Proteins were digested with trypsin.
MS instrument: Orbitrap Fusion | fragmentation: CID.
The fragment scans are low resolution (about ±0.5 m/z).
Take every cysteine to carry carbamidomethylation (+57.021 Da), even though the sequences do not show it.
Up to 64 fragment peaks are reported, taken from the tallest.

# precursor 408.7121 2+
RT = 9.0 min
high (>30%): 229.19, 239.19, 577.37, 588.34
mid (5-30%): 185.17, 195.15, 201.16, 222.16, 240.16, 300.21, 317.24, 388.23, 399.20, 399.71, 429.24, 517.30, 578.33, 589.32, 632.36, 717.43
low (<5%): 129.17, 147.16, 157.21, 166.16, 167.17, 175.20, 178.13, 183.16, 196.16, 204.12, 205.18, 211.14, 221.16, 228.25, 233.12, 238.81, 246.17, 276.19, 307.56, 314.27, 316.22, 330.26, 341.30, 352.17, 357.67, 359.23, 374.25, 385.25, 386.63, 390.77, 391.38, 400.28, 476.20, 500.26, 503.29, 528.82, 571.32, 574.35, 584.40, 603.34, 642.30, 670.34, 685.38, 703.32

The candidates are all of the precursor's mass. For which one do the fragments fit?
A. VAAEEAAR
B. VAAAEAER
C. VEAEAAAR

VEAEAAAR, labeled C.

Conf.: 99%
Labelled peaks: {"175.20": "y1", "246.17": "y2", "317.24": "y3", "388.23": "y4", "517.30": "y5", "588.34": "y6", "717.43": "y7", "359.23": "y7^2", "229.19": "b2", "300.21": "b3", "429.24": "b4", "157.21": "y1-H2O", "201.16": "a2", "399.71": "prec-H2O^2", "589.32": "y6 isotope"}